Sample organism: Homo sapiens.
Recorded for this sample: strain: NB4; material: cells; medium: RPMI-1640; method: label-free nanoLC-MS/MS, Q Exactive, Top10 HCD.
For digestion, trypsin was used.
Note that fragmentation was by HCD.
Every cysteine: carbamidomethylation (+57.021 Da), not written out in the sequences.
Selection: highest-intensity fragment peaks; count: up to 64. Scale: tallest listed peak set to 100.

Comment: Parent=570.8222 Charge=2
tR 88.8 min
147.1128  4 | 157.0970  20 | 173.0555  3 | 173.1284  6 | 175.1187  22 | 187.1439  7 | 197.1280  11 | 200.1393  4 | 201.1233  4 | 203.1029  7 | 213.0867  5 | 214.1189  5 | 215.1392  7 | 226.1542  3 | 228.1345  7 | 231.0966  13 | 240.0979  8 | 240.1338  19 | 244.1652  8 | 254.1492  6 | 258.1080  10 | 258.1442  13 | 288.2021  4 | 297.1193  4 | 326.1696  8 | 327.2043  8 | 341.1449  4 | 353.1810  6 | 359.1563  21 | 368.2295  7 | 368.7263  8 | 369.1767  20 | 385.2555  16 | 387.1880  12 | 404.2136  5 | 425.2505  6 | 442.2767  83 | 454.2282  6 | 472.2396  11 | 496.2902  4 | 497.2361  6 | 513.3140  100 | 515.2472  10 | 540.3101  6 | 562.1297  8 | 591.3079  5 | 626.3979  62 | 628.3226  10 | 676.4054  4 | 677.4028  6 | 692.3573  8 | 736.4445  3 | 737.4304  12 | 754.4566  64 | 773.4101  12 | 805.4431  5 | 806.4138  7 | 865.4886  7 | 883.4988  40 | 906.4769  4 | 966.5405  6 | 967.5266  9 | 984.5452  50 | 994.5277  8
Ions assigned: [(157.0970, "b(1)"), (175.1187, "y(1)"), (203.1029, "int TE-CO"), (213.0867, "int TE-H2O"), (231.0966, "int TE"), (240.0979, "int EQ-H2O"), (240.1338, "b(2)-H2O"), (258.1080, "int EQ"), (258.1442, "b(2)"), (288.2021, "y(2)"), (341.1449, "int TEQ-H2O"), (359.1563, "int TEQ"), (368.2295, "y(3)-NH3"), (369.1767, "b(3)-H2O"), (385.2555, "y(3)"), (387.1880, "b(3)"), (425.2505, "y(4)-NH3"), (442.2767, "y(4)"), (472.2396, "int TEQL"), (496.2902, "y(5)-NH3"), (497.2361, "b(4)-H2O"), (513.3140, "y(5)"), (515.2472, "b(4)"), (626.3979, "y(6)"), (737.4304, "y(7)-NH3"), (754.4566, "y(7)"), (865.4886, "y(8)-H2O"), (883.4988, "y(8)"), (967.5266, "y(9)-NH3"), (984.5452, "y(9)")]
Candidates:
  (carb)-LTEQLAGPLR (high, 99%)
Modifications: carbamylation on the N-terminus
Chemical formula: C49H85N15O16
Calculated mass: 1139.6299 Da
Precursor mass error: -0.0 ppm
Explained intensity: 76%
Bond coverage: 9 of 9
Protein match: Exosome RNA helicase MTR4 (MTREX, P42285)
Residues: 924-933
Organism: Homo sapiens
Order not shown by the fragments: none